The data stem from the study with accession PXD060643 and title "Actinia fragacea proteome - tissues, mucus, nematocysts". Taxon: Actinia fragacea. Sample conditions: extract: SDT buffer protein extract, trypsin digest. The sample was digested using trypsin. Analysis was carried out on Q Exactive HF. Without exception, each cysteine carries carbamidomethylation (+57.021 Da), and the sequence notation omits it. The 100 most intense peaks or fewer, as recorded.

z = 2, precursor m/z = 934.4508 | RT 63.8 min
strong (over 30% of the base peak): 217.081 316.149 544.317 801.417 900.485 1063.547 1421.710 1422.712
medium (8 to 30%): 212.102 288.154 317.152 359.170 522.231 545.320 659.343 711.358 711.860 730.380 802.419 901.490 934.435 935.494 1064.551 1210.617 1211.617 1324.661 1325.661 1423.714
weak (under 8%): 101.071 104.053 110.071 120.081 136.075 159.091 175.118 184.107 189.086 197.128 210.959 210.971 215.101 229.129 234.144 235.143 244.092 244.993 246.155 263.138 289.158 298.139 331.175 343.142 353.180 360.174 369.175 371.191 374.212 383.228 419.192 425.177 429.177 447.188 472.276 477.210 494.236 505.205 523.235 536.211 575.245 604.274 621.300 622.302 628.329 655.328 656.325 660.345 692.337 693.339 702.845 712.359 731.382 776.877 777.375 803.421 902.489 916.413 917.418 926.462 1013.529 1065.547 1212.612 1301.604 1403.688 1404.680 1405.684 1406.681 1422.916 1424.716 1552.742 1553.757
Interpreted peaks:
175.12,y(1)
246.16,y(2)
374.21,y(3)
544.32,y(5)
659.34,y(6)
730.38,y(7)
801.42,y(8)
900.49,y(9)
1063.55,y(10)
1210.62,y(11)
1324.66,y(12)
1421.71,y(13)
711.36,y(13)²⁺
1552.74,y(14)
776.88,y(14)²⁺
217.08,b(2)
316.15,b(3)
447.19,b(4)
229.13,y(2)-NH3
1403.69,y(13)-H2O
1404.68,y(13)-NH3
702.85,y(13)-NH3²⁺
298.14,b(3)-H2O
429.18,b(4)-H2O
189.09,a(2)
288.15,a(3)
419.19,a(4)
184.11,int PN-CO
212.10,int PN
215.10,int DV
235.14,int YV-CO
244.09,int ADG
263.14,int YV
343.14,int MPN
359.17,int PNF
425.18,int NFY
522.23,int PNFY
621.30,int PNFYV
692.34,int PNFYVA
101.07,immonium Q
104.05,immonium M
120.08,immonium F
136.08,immonium Y
289.16,a(3)+i
317.15,b(3)+i
360.17,int PNF+i
523.24,int PNFY+i
545.32,y(5)+i
622.30,int PNFYV+i
660.35,y(6)+i
693.34,int PNFYVA+i
711.86,y(13)²⁺+i
712.36,y(13)²⁺+2i
731.38,y(7)+i
777.38,y(14)²⁺+i
802.42,y(8)+i
803.42,y(8)+2i
901.49,y(9)+i
902.49,y(9)+2i
1064.55,y(10)+i
1065.55,y(10)+2i
1211.62,y(11)+i
1212.61,y(11)+2i
1325.66,y(12)+i
1405.68,y(13)-NH3+i
1406.68,y(13)-NH3+2i
1422.71,y(13)+i
1423.71,y(13)+2i
1424.72,y(13)+3i
1553.76,y(14)+i
Top hit: TDVMPNFYVAADGLQAR
Chance of being right: 99%
Modified residues: none; Chemical formula: C82H126N22O26S; Explained intensity: 90%; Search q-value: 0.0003